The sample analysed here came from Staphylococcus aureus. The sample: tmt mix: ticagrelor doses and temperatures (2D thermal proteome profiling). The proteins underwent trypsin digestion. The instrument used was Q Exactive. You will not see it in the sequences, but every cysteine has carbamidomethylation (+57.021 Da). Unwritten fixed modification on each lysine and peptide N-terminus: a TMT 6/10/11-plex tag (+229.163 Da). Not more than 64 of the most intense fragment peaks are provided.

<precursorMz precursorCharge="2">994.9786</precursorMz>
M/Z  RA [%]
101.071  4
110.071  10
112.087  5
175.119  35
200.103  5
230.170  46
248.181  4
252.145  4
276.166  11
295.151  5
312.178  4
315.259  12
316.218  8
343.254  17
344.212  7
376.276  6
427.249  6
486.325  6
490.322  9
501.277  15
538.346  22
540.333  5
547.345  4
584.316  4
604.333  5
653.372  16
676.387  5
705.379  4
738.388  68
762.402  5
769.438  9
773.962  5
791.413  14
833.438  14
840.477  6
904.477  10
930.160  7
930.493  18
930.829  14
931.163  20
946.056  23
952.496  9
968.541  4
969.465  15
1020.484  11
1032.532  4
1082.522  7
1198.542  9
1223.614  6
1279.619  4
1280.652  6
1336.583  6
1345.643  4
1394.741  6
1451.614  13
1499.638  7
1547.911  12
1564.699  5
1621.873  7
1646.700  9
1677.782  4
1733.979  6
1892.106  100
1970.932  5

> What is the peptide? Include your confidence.
#1 LFGEDNDSNDDLIHR (almost certain)

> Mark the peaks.
cleaved tag at 230.17; y1 at 175.12; y4 at 538.35; b1 at 343.25; y5 at 653.37; b5 at 791.41; b11 at 1451.61; a1 at 315.26; b7 at 1020.48; imm H at 110.07; y10 at 1198.54; y14 at 1646.70; b2 at 490.32; y13 at 1499.64; b10 at 1336.58; b12 at 1564.70; y2-17 at 295.15; b4 at 676.39; imm R-17 at 112.09; y2 at 312.18; b3 at 547.35; b13 at 1677.78

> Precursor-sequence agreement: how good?
The calculated m/z comes out at 994.9792, for an error of -0.6 ppm.